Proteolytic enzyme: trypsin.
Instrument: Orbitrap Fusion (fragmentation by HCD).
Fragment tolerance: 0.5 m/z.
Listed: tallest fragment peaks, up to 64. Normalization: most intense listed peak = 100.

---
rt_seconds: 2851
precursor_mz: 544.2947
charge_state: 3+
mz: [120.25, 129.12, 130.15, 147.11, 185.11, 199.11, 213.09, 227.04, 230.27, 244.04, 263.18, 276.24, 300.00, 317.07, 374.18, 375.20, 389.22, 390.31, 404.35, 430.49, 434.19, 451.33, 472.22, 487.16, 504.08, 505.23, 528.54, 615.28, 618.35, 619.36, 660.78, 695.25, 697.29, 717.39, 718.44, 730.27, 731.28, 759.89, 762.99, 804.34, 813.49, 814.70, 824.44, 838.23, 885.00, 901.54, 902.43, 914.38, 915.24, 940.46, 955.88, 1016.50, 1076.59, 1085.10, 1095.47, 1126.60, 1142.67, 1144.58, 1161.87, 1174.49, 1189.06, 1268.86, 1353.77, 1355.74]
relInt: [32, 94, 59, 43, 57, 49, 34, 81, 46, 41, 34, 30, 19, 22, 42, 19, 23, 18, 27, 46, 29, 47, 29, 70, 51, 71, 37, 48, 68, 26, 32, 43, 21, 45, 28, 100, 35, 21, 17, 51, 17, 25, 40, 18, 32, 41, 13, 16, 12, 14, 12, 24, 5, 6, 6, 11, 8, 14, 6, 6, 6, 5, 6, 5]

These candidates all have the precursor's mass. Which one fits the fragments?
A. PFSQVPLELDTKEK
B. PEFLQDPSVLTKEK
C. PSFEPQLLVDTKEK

Choice B (PEFLQDPSVLTKEK). Matched b and y fragment ions: 6 for A, 19 for B and 7 for C.

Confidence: 99%
What each peak is: 147.11 = y(1), 276.24 = y(2), 505.23 = y(4), 618.35 = y(5), 717.39 = y(6), 804.34 = y(7), 901.54 = y(8), 451.33 = y(8)^2, 1016.50 = y(9), 1144.58 = y(10), 227.04 = b(2), 374.18 = b(3), 487.16 = b(4), 615.28 = b(5), 730.27 = b(6), 914.38 = b(8), 1355.74 = b(12), 129.12 = y(1)-H2O, 199.11 = a(2), 1126.60 = b(10) or y(10)-H2O, 619.36 = y(5) M+1, 718.44 = y(6) M+1, 731.28 = b(6) M+1, 902.43 = y(8) M+1